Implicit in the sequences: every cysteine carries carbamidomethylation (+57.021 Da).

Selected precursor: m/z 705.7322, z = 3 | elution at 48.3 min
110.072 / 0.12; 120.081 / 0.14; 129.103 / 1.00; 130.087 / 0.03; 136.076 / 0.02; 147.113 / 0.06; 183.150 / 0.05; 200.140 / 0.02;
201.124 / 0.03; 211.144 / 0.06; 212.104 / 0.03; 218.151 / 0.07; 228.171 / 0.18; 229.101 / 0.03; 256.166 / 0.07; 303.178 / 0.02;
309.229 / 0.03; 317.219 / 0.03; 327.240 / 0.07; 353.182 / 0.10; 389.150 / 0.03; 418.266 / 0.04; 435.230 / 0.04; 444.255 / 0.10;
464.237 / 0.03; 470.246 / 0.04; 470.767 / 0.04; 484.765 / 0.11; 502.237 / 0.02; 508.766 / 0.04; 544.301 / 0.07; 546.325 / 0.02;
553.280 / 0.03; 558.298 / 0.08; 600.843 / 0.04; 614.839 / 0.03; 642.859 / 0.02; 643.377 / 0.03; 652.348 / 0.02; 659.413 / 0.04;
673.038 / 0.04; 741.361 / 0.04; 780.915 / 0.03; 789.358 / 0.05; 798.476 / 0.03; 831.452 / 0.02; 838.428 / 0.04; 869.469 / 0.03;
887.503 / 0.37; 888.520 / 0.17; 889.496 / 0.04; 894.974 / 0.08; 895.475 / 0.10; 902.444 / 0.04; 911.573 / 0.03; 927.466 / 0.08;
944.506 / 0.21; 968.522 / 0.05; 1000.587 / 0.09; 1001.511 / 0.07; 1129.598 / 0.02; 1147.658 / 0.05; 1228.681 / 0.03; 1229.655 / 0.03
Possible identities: {"VKVLDFEHFLPMLQTVAK": "99%"}
Mods: none; Calculated monoisotopic mass: 2114.1598 Da; Matched intensity: 72%; Species: Homo sapiens; Observed mass: 2114.175 Da
Interpreted peaks:
H immonium	110.072
F immonium	120.081
y1-H2O	129.103
y1-NH3	130.087
y1	147.113
y2-H2O	200.140
y2-NH3	201.124
b2-NH3	211.144
y2	218.151
b2	228.171
internal PM	229.101
b3-H2O	309.229
y3	317.219
b3	327.240
y4	418.266
y8++	444.255
internal PMLQ	470.246
b8++	484.765
y5	546.325
b9++	558.298
b10++	614.839
y11++	642.859
y6	659.413
y13++	780.915
y14++	838.428
y8	887.503
y15++	894.974
y15++ M+1	895.475
y16++	944.506
b8	968.522
y9	1000.587
y10	1147.658
b10	1228.681

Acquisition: Sample: Homo sapiens. Conditions of this sample: strain: HUVEC; material: endothelial cell lysate immunoprecipitate; treatment: VEGF; time: 60 min; extract: control IP (mouse IgG); method: nanoLC-MS/MS Q Exactive, label-free DDA. Ion dissociation was performed by HCD.